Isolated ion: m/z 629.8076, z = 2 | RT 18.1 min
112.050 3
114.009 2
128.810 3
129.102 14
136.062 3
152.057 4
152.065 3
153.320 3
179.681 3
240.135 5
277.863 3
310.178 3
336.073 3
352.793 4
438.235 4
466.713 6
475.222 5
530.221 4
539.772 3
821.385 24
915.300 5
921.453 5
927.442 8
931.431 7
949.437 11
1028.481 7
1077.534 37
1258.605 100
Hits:
- REDEYKQKY	high
Modified residues: none
Molecular formula: C55H83N15O19
Precursor mass error: +1.3 ppm
Share of listed intensity explained: 71%
Backbone bonds with an ion: 4 of 8
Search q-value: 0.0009
Observed mass: 1257.601 Da
Stretches of unproven order: R1-E4, Y5-K6
Matched peaks:
  1258.61 p
  1077.53 b8
  821.39 b6
  949.44 b7
  931.43 b7-H2O
  466.71 b7-NH3²⁺
  475.22 b7²⁺
  530.22 b4
  438.24 y3
  310.18 y2

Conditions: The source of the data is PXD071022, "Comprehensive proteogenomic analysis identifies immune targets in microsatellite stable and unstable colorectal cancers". Material from Homo sapiens was analysed. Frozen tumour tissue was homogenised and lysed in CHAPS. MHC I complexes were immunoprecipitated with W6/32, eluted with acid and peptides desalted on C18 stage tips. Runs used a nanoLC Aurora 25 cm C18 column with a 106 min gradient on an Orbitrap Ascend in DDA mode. Recorded for this sample: material: primary tumor tissue (sigmoid colon); clinical group: colon adenocarcinoma; extract: HLA class I peptides (W6/32 immunoprecipitation). Protease: none. Analysis was carried out on Orbitrap Ascend.